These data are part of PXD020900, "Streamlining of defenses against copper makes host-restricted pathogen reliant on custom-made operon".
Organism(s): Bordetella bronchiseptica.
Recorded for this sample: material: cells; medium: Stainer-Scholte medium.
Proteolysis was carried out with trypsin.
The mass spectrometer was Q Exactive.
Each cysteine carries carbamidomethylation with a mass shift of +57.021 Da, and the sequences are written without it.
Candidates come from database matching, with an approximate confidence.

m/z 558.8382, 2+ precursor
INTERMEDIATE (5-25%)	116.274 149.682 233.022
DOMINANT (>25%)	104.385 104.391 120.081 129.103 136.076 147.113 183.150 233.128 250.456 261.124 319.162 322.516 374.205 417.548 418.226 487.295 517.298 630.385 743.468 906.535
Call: IPYLLVVGDK
Reliability: 0.99
Competing matches: nothing close
Modified residues: none
Molecular formula: C54H89N11O14
Calculated mass: 1115.6590 Da
Mass error: +2.5 ppm
Intensity explained: 67%
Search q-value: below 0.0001
Protein: Threonine--tRNA ligase (thrS, Q7WKF7)
Residues: 594-603
Protein's organism: Bordetella bronchiseptica
Neutral mass: 1115.662 Da
Stretches of unproven order: I1-P2, G8-D9
Ion assignments: int PY-CO 233.13; int PY 261.12; y7+ 743.47; y6+ 630.39; immonium Y 136.08; y4+ 418.23; y5+ 517.30; y8+ 906.54; y3+ 319.16; y1+ 147.11; a2+ 183.15; b3+ 374.21; y1-H2O+ 129.10; b4+ 487.30